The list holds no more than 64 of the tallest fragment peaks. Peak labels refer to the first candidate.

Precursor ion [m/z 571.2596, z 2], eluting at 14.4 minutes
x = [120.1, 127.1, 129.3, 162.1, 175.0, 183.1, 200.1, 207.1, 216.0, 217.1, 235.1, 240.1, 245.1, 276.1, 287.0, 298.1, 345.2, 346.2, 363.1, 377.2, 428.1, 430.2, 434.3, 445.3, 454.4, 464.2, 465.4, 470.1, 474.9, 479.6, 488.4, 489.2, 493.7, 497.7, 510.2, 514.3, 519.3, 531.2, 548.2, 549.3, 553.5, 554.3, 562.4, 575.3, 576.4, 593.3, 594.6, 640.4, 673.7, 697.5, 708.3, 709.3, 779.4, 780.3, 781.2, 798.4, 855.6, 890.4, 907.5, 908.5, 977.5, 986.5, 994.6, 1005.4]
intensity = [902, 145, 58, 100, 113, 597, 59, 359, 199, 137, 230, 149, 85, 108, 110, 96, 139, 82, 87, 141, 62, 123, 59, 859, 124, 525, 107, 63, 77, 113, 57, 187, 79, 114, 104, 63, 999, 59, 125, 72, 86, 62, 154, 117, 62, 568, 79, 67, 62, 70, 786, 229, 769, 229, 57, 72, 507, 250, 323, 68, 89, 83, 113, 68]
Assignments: a2+ 207.1 | b2+ 235.1 | y2+ 276.1 | b3-H2O+ 345.2 | b3+ 363.1 | y3+ 377.2 | b4+ 434.3 | y8++ 454.4 | y4+ 464.2 | y4+ isotope 465.4 | y9++ 497.7 | b5-H2O+ 531.2 | b5+ 549.3 | prec-H2O++ 562.4 | y5-H2O+ 575.3 | y5+ 593.3 | y6+ 708.3 | y6+ isotope 709.3 | y7+ 779.4 | y7+ isotope 780.3 | y8-NH3+ 890.4 | y8+ 907.5 | y8+ isotope 908.5 | y9-NH3+ 977.5 | y9+ 994.6
Possible peptides:
1. FSQADESTTR (prob. 99%)
Formula: C46H72N14O20 | Calculated monoisotopic mass: 1140.5047 Da | Mass error: -0.1 ppm | Explained intensity: 45% | Backbone bonds with an ion: 8 of 9 | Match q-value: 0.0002 | Stretches of unproven order: T9-R10

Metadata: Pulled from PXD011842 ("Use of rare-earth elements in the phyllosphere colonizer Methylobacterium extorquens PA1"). Species of origin: Methylorubrum extorquens PA1. Experimental condition: strain: PA1; material: bacterial cells. The peptides come from proteins digested with trypsin. Precursors were fragmented using HCD; instrument: Orbitrap Fusion. MS2 resolution: low (0.5 m/z tolerance).